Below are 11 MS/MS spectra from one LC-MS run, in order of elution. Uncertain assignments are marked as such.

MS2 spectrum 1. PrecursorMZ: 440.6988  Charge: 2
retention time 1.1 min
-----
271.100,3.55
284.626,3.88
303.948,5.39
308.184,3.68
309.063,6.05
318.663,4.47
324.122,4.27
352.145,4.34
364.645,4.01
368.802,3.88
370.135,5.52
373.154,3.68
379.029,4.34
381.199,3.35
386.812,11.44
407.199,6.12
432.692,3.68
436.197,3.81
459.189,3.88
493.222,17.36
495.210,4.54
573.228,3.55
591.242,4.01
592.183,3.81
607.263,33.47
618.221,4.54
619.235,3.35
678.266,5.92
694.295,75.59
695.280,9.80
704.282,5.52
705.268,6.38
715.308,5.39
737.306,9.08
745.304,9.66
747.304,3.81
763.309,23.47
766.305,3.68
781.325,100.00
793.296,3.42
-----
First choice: VSSNGC[+57.0215]TR
ID confidence: firm
Fragment assignments: 436.197 is y3, 493.222 is y4, 607.263 is y5, 694.295 is y6, 781.325 is y7, 763.309 is y7-H2O

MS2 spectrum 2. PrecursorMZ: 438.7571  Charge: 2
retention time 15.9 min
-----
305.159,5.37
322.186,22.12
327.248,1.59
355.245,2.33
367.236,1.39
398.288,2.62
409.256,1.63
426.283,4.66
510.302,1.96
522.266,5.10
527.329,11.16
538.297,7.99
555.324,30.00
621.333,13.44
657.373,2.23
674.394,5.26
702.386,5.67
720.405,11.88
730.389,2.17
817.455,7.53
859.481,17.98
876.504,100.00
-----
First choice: RVVAEFR
ID confidence: firm
Fragment assignments: 322.186 is y2, 522.266 is y4, 621.333 is y5, 720.405 is y6, 355.245 is b3, 426.283 is b4, 555.324 is b5, 702.386 is b6, 305.159 is y2-NH3, 409.256 is b4-NH3, 538.297 is b5-NH3, 327.248 is a3, 398.288 is a4, 527.329 is a5, 674.394 is a6, 876.504 is p

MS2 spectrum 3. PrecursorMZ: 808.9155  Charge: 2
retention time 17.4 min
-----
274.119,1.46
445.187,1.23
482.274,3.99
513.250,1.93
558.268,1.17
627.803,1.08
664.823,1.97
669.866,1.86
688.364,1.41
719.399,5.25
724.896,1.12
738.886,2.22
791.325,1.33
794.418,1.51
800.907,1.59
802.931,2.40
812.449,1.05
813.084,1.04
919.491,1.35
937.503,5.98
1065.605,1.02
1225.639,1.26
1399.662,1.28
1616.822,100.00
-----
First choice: RLGVETEAAGDTAGAAK
ID confidence: tentative
Fragment assignments: 664.823 is b14++, 1399.662 is b15, 627.803 is b13-NH3++, 1616.822 is p

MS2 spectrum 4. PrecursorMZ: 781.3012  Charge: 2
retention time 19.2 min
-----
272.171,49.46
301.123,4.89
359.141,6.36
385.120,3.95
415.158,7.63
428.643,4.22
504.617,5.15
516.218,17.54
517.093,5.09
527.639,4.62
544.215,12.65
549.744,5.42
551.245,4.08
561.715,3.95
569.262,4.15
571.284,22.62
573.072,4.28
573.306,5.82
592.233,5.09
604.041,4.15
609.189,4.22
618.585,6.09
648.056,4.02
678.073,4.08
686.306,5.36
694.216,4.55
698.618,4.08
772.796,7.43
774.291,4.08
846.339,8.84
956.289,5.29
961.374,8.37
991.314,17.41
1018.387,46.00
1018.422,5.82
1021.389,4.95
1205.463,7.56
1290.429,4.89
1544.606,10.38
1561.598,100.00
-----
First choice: ADGNWGDC[+57.0215]DPSDPR
ID confidence: good
Fragment assignments: 272.171 is y2, 571.284 is y5, 686.306 is y6, 846.339 is y7, 961.374 is y8, 1018.387 is y9, 544.215 is b5, 991.314 is b9, 1290.429 is b12, 415.158 is y7-NH3++, 516.218 is a5, 772.796 is p-NH3++, 1561.598 is p

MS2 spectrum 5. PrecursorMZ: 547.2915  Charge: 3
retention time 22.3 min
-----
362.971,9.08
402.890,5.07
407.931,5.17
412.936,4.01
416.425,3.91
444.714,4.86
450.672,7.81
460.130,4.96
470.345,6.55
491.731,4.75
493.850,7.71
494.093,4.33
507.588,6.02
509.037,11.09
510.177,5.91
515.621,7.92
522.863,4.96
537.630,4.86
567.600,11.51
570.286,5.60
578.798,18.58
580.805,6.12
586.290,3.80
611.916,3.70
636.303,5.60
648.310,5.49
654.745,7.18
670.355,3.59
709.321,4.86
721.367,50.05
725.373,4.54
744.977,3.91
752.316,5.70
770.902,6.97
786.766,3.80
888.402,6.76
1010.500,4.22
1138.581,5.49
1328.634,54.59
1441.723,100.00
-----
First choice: VVIGDGPQREELAEK
ID confidence: good
Fragment assignments: 578.798 is y10++, 636.303 is y11++, 1328.634 is y12, 1441.723 is y13, 721.367 is y13++, 770.902 is y14++, 1138.581 is y10-H2O, 570.286 is y10-NH3++

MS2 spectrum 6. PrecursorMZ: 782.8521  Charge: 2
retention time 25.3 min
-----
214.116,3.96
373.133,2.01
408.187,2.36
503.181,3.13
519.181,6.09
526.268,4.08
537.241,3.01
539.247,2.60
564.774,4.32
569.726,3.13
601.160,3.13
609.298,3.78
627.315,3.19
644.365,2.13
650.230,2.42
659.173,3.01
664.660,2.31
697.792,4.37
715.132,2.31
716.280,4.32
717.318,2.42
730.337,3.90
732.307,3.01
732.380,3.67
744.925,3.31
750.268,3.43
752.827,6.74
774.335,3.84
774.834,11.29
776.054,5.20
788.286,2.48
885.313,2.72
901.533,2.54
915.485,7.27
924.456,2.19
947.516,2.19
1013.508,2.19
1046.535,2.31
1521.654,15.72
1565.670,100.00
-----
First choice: SAC[+57.0215]AEMHSGFQALR
ID confidence: tentative
Fragment assignments: 915.485 is y8, 1046.535 is y9, 519.181 is b5, 650.230 is b6, 730.337 is y13-H2O++, 774.335 is p-NH3++

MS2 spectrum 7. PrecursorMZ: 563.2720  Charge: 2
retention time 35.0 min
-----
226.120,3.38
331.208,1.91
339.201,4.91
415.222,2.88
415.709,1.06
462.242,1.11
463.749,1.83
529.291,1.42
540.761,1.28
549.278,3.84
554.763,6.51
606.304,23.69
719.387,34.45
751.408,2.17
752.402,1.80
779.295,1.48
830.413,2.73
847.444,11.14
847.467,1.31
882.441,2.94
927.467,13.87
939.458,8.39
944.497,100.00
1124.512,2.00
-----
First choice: WGMGYEALAK
ID confidence: good
Fragment assignments: 751.408 is y7, 882.441 is y8, 939.458 is y9, 554.763 is p-NH3++

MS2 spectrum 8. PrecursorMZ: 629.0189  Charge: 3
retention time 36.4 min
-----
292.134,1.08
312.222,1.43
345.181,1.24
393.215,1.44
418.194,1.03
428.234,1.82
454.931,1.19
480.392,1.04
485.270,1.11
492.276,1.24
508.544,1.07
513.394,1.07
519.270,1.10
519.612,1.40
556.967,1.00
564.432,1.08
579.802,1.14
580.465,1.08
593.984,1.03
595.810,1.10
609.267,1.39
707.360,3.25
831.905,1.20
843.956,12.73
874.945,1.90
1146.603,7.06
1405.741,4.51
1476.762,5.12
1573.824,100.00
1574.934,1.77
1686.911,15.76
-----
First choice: VVIPAMKPGATLTDVGSTK
ID confidence: good
Fragment assignments: 707.360 is y7, 1146.603 is y12, 1405.741 is y14, 1476.762 is y15, 1573.824 is y16, 1686.911 is y17, 843.956 is y17++, 312.222 is b3, 345.181 is y7-H2O++, 428.234 is int PAMK

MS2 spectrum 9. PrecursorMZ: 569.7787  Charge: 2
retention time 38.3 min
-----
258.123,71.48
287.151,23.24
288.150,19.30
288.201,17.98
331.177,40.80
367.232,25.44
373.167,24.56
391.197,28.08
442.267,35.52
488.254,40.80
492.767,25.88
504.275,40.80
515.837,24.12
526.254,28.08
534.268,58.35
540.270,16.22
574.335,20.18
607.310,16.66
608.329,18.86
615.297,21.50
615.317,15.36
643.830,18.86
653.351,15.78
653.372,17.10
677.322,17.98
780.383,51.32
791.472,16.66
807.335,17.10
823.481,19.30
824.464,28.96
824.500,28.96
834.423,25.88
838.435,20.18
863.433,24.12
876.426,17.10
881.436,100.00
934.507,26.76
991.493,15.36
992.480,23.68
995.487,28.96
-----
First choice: AWTFESELR
ID confidence: firm
Fragment assignments: 288.201 is y2, 504.275 is y4, 780.383 is y6, 881.436 is y7, 534.268 is y8++, 258.123 is b2, 615.317 is y5-H2O, 863.433 is y7-H2O, 331.177 is a3

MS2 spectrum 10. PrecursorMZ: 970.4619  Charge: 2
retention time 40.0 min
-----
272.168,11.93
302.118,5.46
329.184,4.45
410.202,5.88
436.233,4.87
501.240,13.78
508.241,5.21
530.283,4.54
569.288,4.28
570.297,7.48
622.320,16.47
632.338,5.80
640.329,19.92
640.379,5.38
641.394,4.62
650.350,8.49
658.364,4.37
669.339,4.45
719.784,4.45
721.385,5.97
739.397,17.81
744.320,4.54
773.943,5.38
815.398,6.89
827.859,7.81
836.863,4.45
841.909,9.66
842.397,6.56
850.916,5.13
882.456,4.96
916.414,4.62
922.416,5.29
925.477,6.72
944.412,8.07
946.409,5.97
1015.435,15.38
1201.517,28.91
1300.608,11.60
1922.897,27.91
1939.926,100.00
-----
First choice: ADAPATLVWAEAQDGGDPR
ID confidence: good
Fragment assignments: 272.168 is y2, 501.240 is y5, 744.320 is y7, 944.412 is y9, 1015.435 is y10, 1201.517 is y11, 1300.608 is y12, 841.909 is y16++, 640.329 is b7, 739.397 is b8, 925.477 is b9, 622.320 is b7-H2O, 721.385 is b8-H2O

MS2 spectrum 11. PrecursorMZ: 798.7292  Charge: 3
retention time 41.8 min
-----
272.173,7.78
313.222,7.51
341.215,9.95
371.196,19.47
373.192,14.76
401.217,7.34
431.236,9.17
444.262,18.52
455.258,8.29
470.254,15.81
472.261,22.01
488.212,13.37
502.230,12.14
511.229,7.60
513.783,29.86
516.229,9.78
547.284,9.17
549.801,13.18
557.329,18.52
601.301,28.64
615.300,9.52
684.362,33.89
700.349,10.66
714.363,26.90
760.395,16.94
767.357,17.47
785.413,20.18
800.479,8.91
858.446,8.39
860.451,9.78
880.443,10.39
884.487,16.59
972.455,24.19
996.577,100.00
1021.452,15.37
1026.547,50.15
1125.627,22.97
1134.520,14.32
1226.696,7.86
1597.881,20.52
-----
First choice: LGAYAAAGADC[+57.0215]LYAPAVSDPAEIK
ID confidence: good
Fragment assignments: 557.329 is y5, 858.446 is y8, 1026.547 is y10, 513.783 is y10++, 547.284 is b6, 1021.452 is b11, 1134.520 is b12, 371.196 is y7-H2O++
Likely co-fragmented peptide: MGLAVEPVSTQVIPR (2+, m/z 798.95): 272.173 is y2, 373.192 is b4, 472.261 is b5, 601.301 is b6, 1125.627 is y10

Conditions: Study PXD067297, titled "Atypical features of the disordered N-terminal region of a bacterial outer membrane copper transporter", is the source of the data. Organism of origin: Caulobacter vibrioides NA1000. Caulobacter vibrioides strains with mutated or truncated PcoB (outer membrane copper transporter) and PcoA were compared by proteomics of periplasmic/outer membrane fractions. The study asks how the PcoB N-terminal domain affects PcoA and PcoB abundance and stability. Recorded for this sample: strain: NA1000; medium: PYE. Proteolytic enzyme: trypsin. What were the spectra measured on? timsTOF Pro.